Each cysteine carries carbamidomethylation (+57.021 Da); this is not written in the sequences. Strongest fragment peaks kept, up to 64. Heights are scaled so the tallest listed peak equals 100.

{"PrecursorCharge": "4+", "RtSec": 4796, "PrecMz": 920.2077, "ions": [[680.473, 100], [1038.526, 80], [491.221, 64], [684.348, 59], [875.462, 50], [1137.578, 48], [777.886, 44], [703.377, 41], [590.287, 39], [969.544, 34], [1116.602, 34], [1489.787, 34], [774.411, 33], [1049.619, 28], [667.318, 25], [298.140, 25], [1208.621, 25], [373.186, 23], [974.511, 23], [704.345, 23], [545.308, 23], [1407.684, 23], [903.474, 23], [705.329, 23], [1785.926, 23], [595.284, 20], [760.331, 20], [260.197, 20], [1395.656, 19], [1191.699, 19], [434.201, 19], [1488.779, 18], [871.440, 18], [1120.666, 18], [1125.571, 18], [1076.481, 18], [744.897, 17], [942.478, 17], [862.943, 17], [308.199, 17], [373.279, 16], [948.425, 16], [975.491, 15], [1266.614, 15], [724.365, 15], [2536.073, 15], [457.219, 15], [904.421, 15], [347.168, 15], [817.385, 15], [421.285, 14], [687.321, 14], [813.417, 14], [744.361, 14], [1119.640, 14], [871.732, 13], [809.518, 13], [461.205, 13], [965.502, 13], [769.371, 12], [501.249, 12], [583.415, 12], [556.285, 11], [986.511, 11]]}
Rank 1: GLQQNYQDEIAAVGNQYPAEPFQFCEPPLILK
Confidence in the match: 90%
Other contenders: -
Mods: only the fixed ones | Calculated mass: 3676.7872 Da | Share of listed intensity explained: 28% | Cleavages seen: 11 of 31 | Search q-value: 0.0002 | Measured neutral mass: 3676.802 Da | Residues the ladder does not order: G1-Y6, Q7-E9, I10-Y17, P18-E20, P21-Q23, P28-L29, L31-K32
Annotation: 260.197 [y2] | 373.279 [y3] | 583.415 [y5] | 680.473 [y6] | 809.518 [y7] | 969.544 [y8] | 1116.602 [y9] | 1488.779 [y12] | 744.897 [y12(2+)] | 1785.926 [y15] | 704.345 [b6] | 1076.481 [b9] | 687.321 [b6-17] | 298.140 [internal PAE] | 308.199 [internal PPL] | 373.186 [internal PFQ] | 421.285 [internal PPLI] | 461.205 [internal YPAE]

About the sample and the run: For digestion, trypsin was used. The technique used to fragment the peptides was HCD.